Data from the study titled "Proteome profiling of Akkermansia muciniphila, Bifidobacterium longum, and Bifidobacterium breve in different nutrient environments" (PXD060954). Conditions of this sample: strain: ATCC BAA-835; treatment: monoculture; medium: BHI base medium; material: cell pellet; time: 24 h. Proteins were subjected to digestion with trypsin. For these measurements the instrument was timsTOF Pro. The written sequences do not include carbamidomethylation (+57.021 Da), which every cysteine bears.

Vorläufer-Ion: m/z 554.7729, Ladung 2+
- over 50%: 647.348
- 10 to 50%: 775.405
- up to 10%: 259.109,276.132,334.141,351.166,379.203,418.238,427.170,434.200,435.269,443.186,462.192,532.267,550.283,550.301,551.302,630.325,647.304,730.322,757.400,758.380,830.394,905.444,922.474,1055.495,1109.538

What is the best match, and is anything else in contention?
GEFQPDFIR
Confidence: very high

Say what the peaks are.
y3	435.269
y4	550.301
y5	647.348
y6	775.405
y7	922.474
b3	334.141
b4	462.192
y3-NH3	418.238
y5-NH3	630.325
y6-H2O	757.400
y6-NH3	758.380
y6-H2O^2	379.203
y7-NH3	905.444
a4	434.200
int FQ	276.132

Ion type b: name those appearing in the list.
b3 and b4.

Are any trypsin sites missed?
No.

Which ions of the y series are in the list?
y3, y4, y5, y6 and y7.